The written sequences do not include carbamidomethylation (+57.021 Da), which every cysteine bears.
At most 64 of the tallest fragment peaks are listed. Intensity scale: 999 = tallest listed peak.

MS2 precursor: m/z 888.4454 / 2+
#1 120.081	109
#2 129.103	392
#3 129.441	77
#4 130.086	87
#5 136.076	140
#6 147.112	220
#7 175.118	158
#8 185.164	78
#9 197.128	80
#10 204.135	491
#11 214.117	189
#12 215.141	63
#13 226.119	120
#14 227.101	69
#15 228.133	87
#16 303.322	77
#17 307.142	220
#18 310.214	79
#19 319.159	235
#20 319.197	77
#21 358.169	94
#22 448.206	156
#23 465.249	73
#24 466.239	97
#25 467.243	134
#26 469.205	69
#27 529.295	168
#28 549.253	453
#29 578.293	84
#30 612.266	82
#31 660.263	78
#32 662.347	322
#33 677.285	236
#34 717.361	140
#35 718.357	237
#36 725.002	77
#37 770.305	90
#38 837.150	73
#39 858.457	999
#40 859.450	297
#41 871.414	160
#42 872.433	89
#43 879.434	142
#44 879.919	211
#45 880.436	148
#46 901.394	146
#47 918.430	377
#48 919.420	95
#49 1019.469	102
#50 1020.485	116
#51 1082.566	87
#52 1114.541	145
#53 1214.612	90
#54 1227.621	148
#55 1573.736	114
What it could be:
1) KDNGFDQLPVLTEDGK | 99%
Mods: none; Matched intensity: 61%; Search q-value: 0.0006; Termini: one end was not made by the enzyme
Fragment matches:
y1	147.112
y2	204.135
y3	319.159
y4	448.206
y5	549.253
y6	662.347
y8	858.457
y11	1214.612
b3	358.169
b6	677.285
b8	918.430
b10	1114.541
b11	1227.621
y1-H2O	129.103
y1-NH3	130.086
y10-NH3	1082.566
b2-H2O	226.119
b2-NH3	227.101
b6-NH3	660.263
b8-NH3	901.394
p-H2O^2	879.434
p-NH3^2	879.919
int. PV	197.128
int. LPV	310.214
Imm-F	120.081

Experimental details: The proteins were cleaved with trypsin. Fragmentation: HCD.